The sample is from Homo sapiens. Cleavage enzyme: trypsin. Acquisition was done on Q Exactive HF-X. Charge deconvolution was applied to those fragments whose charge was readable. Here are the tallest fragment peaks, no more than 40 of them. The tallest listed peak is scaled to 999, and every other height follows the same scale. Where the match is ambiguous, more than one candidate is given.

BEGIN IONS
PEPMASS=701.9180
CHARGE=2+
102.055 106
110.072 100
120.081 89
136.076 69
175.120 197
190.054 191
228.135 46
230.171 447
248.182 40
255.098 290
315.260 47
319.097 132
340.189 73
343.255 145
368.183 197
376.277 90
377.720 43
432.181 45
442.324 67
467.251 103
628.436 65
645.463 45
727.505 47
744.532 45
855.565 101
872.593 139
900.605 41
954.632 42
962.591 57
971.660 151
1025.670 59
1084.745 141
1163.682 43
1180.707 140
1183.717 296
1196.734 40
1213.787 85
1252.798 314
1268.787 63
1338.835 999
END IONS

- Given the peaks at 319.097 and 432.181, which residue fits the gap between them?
  The gap amounts to 113.084; the matching residue is leucine or isoleucine (L/I) at residue mass 113.084.

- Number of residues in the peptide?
  9 residues long.

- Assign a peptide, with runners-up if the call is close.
  * (ac)-M(ox)ELVQVLK(tmt)R (confidence 99%)

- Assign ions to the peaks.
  {"230.17": "cleaved tag", "255.10": "b2-CH4SO", "175.12": "y1", "368.18": "b3-CH4SO", "190.05": "b1", "971.66": "y6", "1084.75": "y7", "872.59": "y5", "319.10": "b2", "102.06": "Imm-E", "467.25": "b4-CH4SO", "855.57": "y5-NH3", "1213.79": "y8", "628.44": "y3-NH3", "727.51": "y4-NH3", "744.53": "y4", "432.18": "b3", "645.46": "y3", "954.63": "y6-NH3"}

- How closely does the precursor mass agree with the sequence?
  Compared with the calculated m/z (701.9181), the error amounts to -0.2 ppm.

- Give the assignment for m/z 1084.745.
  m/z 1084.745 is identified as y7, representing the last 7 residues (LVQVLKR), charge 1+.

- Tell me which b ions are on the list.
  b1, b2 and b3.